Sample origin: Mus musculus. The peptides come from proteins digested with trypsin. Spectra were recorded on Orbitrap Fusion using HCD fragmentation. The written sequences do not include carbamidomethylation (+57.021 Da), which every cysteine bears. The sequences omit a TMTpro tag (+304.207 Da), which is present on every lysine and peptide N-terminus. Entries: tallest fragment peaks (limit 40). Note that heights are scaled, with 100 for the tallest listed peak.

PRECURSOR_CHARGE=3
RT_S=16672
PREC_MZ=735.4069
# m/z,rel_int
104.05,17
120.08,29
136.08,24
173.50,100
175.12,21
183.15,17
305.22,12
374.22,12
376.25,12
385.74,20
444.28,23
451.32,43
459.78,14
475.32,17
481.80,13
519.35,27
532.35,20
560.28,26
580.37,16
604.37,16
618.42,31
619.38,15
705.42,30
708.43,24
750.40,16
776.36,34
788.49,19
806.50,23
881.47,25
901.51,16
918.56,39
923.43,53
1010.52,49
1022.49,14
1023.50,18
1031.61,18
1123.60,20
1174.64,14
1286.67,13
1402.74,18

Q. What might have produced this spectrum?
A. NLSFDELYPLGAEK
Assignment confidence: 99%

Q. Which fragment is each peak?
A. b6 at 1010.52, y1 at 451.32, y6 at 918.56, F immonium at 120.08, b5 at 881.47, y4 at 708.43, Y immonium at 136.08, b2 at 532.35, b7 at 1123.60, y2 at 580.37, b3 at 619.38, y6^2 at 459.78, b8 at 1286.67, whole tag at 305.22
Likely also present: TLVSTVGSMVFSEGEAQR (3+, m/z 734.72): y1 at 175.12, y3 at 374.22, b2 at 519.35, y5 at 560.28, b3 at 618.42, y7 at 776.36, b5 at 806.50, y8 at 923.43, y9 at 1022.49